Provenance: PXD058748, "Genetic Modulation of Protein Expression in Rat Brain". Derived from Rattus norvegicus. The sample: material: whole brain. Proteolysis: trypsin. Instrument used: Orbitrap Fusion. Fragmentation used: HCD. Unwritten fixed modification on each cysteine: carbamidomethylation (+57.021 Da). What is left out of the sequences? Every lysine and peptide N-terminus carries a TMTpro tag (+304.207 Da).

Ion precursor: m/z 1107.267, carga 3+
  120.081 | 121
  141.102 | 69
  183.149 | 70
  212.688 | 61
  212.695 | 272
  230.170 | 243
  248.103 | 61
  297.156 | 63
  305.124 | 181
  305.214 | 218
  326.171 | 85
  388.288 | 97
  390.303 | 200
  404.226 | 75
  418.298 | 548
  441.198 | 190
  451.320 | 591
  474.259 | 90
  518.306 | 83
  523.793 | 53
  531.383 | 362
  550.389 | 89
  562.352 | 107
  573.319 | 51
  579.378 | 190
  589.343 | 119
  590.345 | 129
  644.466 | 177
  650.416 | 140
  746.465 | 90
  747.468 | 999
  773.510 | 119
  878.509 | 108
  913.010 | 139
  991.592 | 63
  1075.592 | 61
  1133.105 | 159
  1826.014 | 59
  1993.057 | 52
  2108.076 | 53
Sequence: LLIEM[+15.9949]EQRLEQGQPIDDLMPAQK
Reliability: probable
Mods: oxidation on M5
Calculated monoisotopic mass: 3318.7813 Da
Bond coverage: 10 of 22
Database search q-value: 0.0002
Source protein: Creatine kinase B-type (Ckb, P07335)
Location: 359-381
Protein's organism: Rattus norvegicus
Observed mass: 3318.779 Da
Order not shown by the fragments: M5-D17
Explained peaks: 297.156 int PAQ | 305.214 whole tag | 326.171 int PID | 390.303 a1 | 418.298 b1 | 441.198 int PIDD | 451.320 y1 | 531.383 b2 | 562.352 y2-NH3 | 579.378 y2 | 644.466 b3 | 650.416 y3 | 747.468 y4 | 773.510 b4 | 878.509 y5 | 991.592 y6